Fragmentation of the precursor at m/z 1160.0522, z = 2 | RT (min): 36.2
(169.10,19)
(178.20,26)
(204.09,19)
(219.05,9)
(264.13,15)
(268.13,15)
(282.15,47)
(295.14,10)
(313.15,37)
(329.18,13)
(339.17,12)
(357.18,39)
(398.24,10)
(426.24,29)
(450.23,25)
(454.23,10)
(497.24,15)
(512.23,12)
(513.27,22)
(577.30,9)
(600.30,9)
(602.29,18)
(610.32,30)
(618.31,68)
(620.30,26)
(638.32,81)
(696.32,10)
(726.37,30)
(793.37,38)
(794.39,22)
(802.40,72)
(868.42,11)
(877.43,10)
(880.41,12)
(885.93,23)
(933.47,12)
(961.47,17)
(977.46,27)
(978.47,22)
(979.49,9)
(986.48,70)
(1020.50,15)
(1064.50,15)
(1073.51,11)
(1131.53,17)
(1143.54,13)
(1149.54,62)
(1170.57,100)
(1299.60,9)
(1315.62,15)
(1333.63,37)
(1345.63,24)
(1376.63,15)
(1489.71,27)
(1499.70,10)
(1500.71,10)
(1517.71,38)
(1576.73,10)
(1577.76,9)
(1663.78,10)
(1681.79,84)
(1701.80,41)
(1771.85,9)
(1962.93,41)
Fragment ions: int PA at 169.10, int PPS-18 at 264.13, b(3)-18 at 268.13, int PPS at 282.15, int PSQ-18 at 295.14, int PSQ at 313.15, a(4) at 329.18, b(4)-18 at 339.17, b(4) at 357.18, a(5) at 426.24, int PAPPS at 450.23, b(5) at 454.23, int PSPSQ at 497.24, int PPTSE at 512.23, int PSQIS at 513.27, int PPSPPT at 577.30, y(6)-18 at 600.30, a(7) at 610.32, y(6) at 618.31, b(7)-18 at 620.30, b(7) at 638.32, y(8) at 802.40, b(10) at 933.47, y(10) at 986.48, b(11) at 1020.50, y(11) at 1073.51, b(12)-18 at 1131.53, b(12) at 1149.54, y(12) at 1170.57, y(13) at 1299.60, b(14)-18 at 1315.62, b(14) at 1333.63, a(16) at 1489.71, b(16)-18 at 1499.70, b(16)-18 iso1 at 1500.71, b(16) at 1517.71, y(17)-18 at 1663.78, y(17) at 1681.79, b(18) at 1701.80, y(20) at 1962.93
Rank 1: TSPAPPSPPTSEPSPSPSPSQISS
Certainty: 90%
Modifications: none | Formula: C99H155N25O39 | Mass error: -0.7 ppm | Backbone bonds with an ion: 10 of 23 | From protein: Uncharacterized protein (LOC112278943, A0A2K1L338) | Observed mass: 2318.090 Da

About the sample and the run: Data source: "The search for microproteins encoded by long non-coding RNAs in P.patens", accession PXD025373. Sample: Physcomitrium patens. Sample details: material: gametophore; extract: endogenous peptides. Measurement was carried out with no protease digestion. MS instrument: Q Exactive HF | fragmentation: HCD.